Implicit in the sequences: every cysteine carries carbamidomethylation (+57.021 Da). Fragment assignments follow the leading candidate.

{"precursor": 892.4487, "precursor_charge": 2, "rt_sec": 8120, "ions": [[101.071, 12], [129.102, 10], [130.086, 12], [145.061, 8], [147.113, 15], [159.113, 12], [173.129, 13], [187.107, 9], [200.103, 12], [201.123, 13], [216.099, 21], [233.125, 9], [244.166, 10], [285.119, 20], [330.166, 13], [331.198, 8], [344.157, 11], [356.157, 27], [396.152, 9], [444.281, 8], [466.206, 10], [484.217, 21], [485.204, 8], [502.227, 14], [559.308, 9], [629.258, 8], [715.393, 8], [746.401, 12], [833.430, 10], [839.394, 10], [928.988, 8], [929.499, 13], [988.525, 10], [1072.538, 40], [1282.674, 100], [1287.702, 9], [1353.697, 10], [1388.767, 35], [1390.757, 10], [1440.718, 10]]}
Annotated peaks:
| m/z | ion |
|---|---|
| 147.11 | y(1) +K |
| 244.17 | y(2) +P |
| 331.20 | y(3) +S |
| 444.28 | y(4) +I |
| 559.31 | y(5) +D |
| 715.39 | y(7) +GV |
| 1072.54 | y(10) +PME |
| 1282.67 | y(12) +PL |
| 1353.70 | y(13) +A |
| 145.06 | b(2) +SG |
| 216.10 | b(3) +A |
| 344.16 | b(4) +Q |
| 502.23 | b(6) +SA |
| 129.10 | y(1)-H2O |
| 130.09 | y(1)-NH3 |
| 484.22 | b(6)-H2O |
| 485.20 | b(6)-NH3 |
| 173.13 | internal IS-CO |
| 200.10 | internal AQ |
| 201.12 | internal IS |
| 629.26 | internal PMEGVD |
| 101.07 | imm. Q |
Likeliest peptide: SGAQSAPLPMEGVDISPK (99%)
Modified residues: none | Elemental formula: C76H126N20O27S | Calculated monoisotopic mass: 1782.8822 Da | Mass error: +0.4 ppm | Intensity explained: 61% | Taxon: Homo sapiens

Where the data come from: The analysed material came from Homo sapiens. Conditions of this sample: method: Q Exactive, LC-MS/MS. Spectra were acquired by HCD fragmentation.